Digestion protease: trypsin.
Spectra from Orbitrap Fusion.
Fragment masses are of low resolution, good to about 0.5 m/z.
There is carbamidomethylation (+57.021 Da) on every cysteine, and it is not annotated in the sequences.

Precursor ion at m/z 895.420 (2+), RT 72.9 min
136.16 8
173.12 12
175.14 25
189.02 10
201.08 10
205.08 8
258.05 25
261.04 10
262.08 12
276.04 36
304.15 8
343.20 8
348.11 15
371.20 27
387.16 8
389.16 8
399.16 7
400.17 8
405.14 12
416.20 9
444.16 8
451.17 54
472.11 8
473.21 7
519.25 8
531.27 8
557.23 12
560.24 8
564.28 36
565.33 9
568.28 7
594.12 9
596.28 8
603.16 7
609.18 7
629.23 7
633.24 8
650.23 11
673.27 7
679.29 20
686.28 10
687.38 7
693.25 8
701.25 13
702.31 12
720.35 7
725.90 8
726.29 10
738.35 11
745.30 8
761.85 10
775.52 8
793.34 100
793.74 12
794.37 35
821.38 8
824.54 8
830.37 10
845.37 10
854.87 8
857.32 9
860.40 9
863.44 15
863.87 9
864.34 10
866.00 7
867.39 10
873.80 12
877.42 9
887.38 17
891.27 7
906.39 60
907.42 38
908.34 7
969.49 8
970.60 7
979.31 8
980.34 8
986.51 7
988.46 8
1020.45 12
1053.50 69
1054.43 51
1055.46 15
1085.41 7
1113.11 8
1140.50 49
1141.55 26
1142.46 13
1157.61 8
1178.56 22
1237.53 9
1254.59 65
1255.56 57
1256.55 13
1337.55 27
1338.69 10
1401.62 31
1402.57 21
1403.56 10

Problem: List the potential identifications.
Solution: GMSIM(ox)NSFINDIFER - secure

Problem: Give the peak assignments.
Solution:
175.14,y1
189.02,b2
258.05,b3-H2O
276.04,b3
304.15,y2
371.20,b4-H2O
389.16,b4
451.17,y3
564.28,y4
565.33,y4 13C
633.24,b6-NH3
650.23,b6
679.29,y5
701.25,y11 2+
720.35,b7-NH3
793.34,y6
867.39,b8-NH3 or y14 2+
906.39,y7
907.42,y7 13C
969.49,a9
979.31,b9-H2O
1053.50,y8
1054.43,y8 13C
1140.50,y9
1141.55,y9 13C
1237.53,y10-NH3
1254.59,y10
1255.56,y10 13C
1401.62,y11
1402.57,y11 13C

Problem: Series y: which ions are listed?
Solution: y1, y2, y3, y4, y5, y6, y7, y8, y9, y10 and y11.

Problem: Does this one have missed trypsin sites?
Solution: The peptide contains none.